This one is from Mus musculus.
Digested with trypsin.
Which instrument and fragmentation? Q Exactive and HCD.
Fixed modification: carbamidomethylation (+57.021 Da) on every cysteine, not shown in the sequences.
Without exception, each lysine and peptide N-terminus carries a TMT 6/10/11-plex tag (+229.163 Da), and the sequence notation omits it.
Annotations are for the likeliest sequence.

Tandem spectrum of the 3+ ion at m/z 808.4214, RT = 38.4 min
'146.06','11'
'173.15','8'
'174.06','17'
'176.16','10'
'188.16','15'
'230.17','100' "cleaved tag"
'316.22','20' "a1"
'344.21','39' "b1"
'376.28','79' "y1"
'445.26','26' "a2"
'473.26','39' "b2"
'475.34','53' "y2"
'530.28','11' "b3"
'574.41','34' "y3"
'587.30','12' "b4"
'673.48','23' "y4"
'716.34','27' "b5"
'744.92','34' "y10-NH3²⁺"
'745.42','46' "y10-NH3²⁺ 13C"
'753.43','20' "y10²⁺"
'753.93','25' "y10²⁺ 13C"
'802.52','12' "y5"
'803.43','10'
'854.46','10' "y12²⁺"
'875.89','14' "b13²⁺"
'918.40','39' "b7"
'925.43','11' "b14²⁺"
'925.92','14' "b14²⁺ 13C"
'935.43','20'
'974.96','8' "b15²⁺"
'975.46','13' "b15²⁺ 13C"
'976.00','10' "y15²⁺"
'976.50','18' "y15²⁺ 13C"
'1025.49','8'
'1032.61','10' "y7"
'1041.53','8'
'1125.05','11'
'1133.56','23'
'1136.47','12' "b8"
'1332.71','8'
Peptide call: NEGGESDW[Dioxidation]VRTEEVVVK (0.90)
Elemental formula: C98[13C]8H169N25[15N]2O37
Cleavages seen: 13 of 16
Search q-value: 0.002
Protein: Titin (Ttn, A2ASS6)
Protein positions: 19968-19984
Species: Mus musculus